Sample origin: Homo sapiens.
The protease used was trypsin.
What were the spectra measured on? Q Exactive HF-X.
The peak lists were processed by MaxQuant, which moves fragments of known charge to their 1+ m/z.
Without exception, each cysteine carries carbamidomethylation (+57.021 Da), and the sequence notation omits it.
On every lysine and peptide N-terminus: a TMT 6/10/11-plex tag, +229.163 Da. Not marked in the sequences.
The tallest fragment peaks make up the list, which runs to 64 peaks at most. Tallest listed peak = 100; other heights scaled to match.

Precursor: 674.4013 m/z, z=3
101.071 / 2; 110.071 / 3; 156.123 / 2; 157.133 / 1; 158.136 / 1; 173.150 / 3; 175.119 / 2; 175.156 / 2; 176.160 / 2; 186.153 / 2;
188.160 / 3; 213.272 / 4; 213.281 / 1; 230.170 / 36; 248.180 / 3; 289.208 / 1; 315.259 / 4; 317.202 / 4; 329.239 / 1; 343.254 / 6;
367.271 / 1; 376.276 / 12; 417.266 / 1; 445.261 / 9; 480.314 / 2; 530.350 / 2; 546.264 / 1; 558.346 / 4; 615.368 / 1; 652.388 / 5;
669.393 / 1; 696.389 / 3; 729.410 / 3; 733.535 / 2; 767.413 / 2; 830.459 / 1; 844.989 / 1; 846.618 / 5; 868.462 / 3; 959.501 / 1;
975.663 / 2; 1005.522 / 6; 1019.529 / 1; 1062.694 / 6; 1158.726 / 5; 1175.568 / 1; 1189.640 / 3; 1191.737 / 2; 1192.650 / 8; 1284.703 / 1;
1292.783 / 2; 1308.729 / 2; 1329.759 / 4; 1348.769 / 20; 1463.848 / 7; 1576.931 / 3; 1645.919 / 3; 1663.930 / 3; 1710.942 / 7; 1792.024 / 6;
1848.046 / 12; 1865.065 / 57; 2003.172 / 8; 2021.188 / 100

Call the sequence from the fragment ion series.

The precursor at m/z 674.4013, charge 3+, has a neutral mass of 2020.182 Da.

y ladder from the C-terminus, baseline water + proton = 19.018:
y1 376.276: +357.258 = K(+229.16)
y2 733.535: +357.259 = K(+229.16)
y3 846.618: +113.083 = L/I
y4 975.663: +129.045 = E
y5 1062.694: +87.031 = S
y6 1191.737: +129.043 = E
y7 1292.783: +101.046 = T
y9 1463.848: +171.065 = tentatively G + N, order unknown
y10 1576.931: +113.083 = L/I
Difference between MH+ and the last y ion: 444.26 = tentatively N + T, or Q + S, after taking off the terminal +229.16, order unknown

b ions: N-terminus first, starting mass one proton (1.007):
b1 317.202: +316.195 = S with the terminal +229.16
b2 445.261: +128.059 = Q
b3 558.346: +113.085 = L/I
b4 615.368: +57.022 = G
b5 729.410: +114.042 = N
b6 830.459: +101.049 = T
b7 959.501: +129.042 = E
b9 1175.568: +216.067 = tentatively D + T, or E + S, order unknown
b11 1645.919: +470.351 = tentatively K(+229.16) + L/I, order unknown
Gap between the last b ion and the whole peptide (MH+, less water): 357.26 = K(+229.16)

The matching peptide is SQIGNTESELKK; 2020.177 Da is its calculated mass. The ladders do not distinguish L from I.

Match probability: 99%
Marked peaks: 376.276: y1, 733.535: y2, 367.271: y2++, 846.618: y3, 975.663: y4, 1062.694: y5, 1191.737: y6, 1292.783: y7, 1463.848: y9, 1576.931: y10, 317.202: b1, 445.261: b2, 558.346: b3, 615.368: b4, 729.410: b5, 830.459: b6, 959.501: b7, 1175.568: b9, 1645.919: b11, 289.208: a1, 417.266: a2, 530.350: a3, 2021.188: precursor, 101.071: immonium Q, 230.170: tag ion